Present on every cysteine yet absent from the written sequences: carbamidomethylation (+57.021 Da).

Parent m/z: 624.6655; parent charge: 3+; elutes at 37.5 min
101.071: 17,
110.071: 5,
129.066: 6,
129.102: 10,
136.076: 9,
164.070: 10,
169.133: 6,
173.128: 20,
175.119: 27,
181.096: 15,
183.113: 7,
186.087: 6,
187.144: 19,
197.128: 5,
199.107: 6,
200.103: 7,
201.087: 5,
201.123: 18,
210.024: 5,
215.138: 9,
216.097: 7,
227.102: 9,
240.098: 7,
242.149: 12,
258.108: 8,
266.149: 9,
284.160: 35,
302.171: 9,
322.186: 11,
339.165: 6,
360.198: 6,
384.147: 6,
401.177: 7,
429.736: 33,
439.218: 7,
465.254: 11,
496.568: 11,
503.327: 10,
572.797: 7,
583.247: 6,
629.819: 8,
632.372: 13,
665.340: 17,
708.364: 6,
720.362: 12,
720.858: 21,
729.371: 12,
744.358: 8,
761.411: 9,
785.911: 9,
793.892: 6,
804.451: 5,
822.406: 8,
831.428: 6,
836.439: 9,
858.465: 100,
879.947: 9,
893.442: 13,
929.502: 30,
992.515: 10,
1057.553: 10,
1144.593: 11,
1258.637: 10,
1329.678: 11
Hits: {"ISTLQANSQAPEESIKR": 0.99}
Formula: C78H134N24O29
Precursor error: -0.1 ppm
Share of listed intensity explained: 73%
Cleavages seen: 14 of 16
Peaks accounted for: y7 at 858.47 | b3-H2O at 284.16 | y7++ at 429.74 | y8 at 929.50 | y1 at 175.12 | y13-NH3++ at 720.86 | a2 at 173.13 | TL-CO internal at 187.14 | b2 at 201.12 | immonium Q at 101.07 | y12++ at 665.34 | y5 at 632.37 | y13++ at 729.37 | LQ internal at 242.15 | y13-H2O++ at 720.36 | y10 at 1144.59 | y8++ at 465.25 | y12 at 1329.68 | y4 at 503.33 | y11 at 1258.64 | y9 at 1057.55 | y16++ at 879.95 | TL internal at 215.14 | y15++ at 836.44 | PE internal at 227.10 | y6 at 761.41 | y14++ at 785.91 | b3 at 302.17 | y11++ at 629.82 | QA internal at 200.10 | QANS internal at 401.18 | SQ internal at 216.10 | b2-H2O at 183.11 | y10++ at 572.80 | AN internal at 186.09 | PE-CO internal at 199.11 | TL-H2O internal at 197.13

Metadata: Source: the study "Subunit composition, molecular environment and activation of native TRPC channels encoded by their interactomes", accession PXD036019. Species listed for the study: Mus musculus and Rattus norvegicus. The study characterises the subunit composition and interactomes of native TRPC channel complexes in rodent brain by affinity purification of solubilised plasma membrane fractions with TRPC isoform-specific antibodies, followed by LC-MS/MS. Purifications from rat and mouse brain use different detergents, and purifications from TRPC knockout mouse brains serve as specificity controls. Conditions of this sample: material: brain plasma membrane-enriched fraction; genotype: TRPC1 knockout; treatment: affinity purification with anti-TRPC1 antibodies (1A+1B); extract: solubilised in ComplexioLyte CL-91. Digestion was done with trypsin.